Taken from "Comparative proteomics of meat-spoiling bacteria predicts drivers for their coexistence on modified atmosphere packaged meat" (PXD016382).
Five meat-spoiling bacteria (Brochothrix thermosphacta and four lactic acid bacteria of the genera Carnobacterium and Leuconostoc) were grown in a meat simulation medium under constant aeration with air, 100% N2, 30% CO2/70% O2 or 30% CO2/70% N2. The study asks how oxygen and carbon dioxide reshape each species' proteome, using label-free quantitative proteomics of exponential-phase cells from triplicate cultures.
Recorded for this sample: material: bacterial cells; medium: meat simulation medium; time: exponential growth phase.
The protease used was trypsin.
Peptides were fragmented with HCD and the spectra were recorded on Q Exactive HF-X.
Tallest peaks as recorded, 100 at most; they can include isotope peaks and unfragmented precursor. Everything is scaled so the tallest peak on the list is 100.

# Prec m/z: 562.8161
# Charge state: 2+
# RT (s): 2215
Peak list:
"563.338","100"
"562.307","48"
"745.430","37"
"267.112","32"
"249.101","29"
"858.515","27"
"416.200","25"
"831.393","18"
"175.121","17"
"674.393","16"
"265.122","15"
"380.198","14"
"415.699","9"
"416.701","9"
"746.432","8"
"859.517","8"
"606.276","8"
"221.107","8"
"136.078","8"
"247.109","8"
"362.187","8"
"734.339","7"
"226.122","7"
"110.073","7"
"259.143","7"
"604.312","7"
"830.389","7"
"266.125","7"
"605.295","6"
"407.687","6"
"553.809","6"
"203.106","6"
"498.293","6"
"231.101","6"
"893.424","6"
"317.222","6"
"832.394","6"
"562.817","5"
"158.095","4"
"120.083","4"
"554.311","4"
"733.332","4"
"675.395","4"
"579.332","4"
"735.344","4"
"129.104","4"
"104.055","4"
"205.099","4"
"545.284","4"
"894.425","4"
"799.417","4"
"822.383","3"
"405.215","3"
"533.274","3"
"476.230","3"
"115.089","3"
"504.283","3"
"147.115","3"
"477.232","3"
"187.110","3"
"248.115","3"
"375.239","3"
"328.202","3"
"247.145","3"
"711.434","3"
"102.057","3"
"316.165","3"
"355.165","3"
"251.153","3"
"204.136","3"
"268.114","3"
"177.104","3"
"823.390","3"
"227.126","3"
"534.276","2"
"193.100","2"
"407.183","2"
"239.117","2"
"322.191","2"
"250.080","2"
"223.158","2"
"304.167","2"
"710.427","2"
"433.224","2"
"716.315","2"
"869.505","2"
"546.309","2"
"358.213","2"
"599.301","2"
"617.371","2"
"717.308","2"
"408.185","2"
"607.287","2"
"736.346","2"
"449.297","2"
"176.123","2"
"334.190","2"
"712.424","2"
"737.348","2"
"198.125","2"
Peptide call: EHIAGLEVTR, probability 99%
Modified residues: none; Theoretical neutral mass: 1123.5986 Da; Mass error: +16.9 ppm; Cleavages seen: 8 of 9; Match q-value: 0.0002; Protein: Exopolyphosphatase (KII88_02740, A0AB35FYE3); Taxon: Leuconostoc gelidum; Residues whose order the peaks leave open: V8-T9
Identified fragments: 102.06 (a(1)), 110.07 (imm(H)), 158.10 (y(1)-NH3), 175.12 (y(1)), 176.12 (y(1) iso1), 223.16 (int HI-CO), 239.12 (a(2)), 249.10 (b(2)-H2O), 251.15 (int HI), 259.14 (y(2)-NH3), 267.11 (b(2)), 268.11 (b(2) iso1), 322.19 (int HIA), 358.21 (y(3)-NH3), 362.19 (b(3)-H2O), 375.24 (y(3)), 380.20 (b(3)), 433.22 (b(4)-H2O), 498.29 (y(9) 2+), 504.28 (y(4)), 553.81 (prec-H2O 2+), 554.31 (prec-H2O 2+ iso1), 562.82 (prec 2+), 617.37 (y(5)), 674.39 (y(6)), 675.40 (y(6) iso1), 745.43 (y(7)), 746.43 (y(7) iso1), 858.52 (y(8)), 859.52 (y(8) iso1)